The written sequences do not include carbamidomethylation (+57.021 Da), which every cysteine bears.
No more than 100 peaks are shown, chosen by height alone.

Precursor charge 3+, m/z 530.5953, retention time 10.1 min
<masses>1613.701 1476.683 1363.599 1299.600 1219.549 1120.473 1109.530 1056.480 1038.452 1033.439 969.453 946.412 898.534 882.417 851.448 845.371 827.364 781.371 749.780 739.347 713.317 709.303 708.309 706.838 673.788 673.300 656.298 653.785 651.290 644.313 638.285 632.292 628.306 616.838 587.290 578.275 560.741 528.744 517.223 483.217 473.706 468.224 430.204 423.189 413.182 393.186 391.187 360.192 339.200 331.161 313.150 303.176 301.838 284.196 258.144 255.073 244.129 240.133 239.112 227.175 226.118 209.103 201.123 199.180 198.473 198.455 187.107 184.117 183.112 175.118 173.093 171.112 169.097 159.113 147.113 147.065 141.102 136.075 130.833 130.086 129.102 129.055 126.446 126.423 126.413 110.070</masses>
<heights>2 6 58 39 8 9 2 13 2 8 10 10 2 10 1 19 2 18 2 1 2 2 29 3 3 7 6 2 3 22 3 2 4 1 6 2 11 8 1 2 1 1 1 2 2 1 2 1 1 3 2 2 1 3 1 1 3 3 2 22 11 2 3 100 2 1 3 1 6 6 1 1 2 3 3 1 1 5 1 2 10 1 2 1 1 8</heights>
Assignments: y1 +R = 175.118, y3 +GA = 303.176, y6 +NSM[Oxidation] = 651.290, y7 +G = 708.309, y8 +H = 845.371, y8²⁺ = 423.189, y9 +T = 946.412, y9²⁺ = 473.706, y10 +S = 1033.439, y10²⁺ = 517.223, y11 +S = 1120.473, y11²⁺ = 560.741, y12 +V = 1219.549, y13²⁺ +S = 653.785, y14 +G = 1363.599, y15 +L = 1476.683, b2 +LL = 227.175, b3 +G = 284.196, b13²⁺ = 644.313, y6-CH4SO = 587.290, y8-CH4SO = 781.371, y8-H2O = 827.364, y8-CH4SO²⁺ = 391.187, y9-CH4SO = 882.417, y10-CH4SO = 969.453, y11-CH4SO = 1056.480, y11-CH4SO²⁺ = 528.744, y14-CH4SO = 1299.600, y14-H2O²⁺ = 673.300, y14-NH3²⁺ = 673.788, a2 = 199.180, int(SV-CO) = 159.113, int(SV-H2O) = 169.097, int(LG) = 171.112, int(SV) = 187.107, int(GSV-H2O) = 226.118, int(TH) = 239.112, int(LGS-H2O) = 240.133, int(GSV) = 244.129, int(LGS) = 258.144, int(GSVS) = 331.161, imm(H) = 110.070
Call: LLGSVSSTHGNSM[Oxidation]GAR [0.99]
Modified residues: oxidation on M13 | Molecular formula: C63H108N22O24S | Calculated mass: 1588.7628 Da | Share of listed intensity explained: 84% | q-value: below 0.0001 | Protein: WSC domain-containing protein (SMACR_04850, A0A8S8ZXU5) | Organism: Sordaria macrospora | Termini: one end was not made by the enzyme | Stretches of unproven order: N11-M13, G14-A15

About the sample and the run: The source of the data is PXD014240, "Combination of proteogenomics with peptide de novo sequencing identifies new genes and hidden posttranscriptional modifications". Sample species: Sordaria macrospora. Experimental condition: strain: R19027 (wild type); genotype: wild type; genome: PRJNA391581; material: mycelium; time: 7 days; medium: BMM liquid medium; method: trypsin digestion, pH 8. The protease used was trypsin.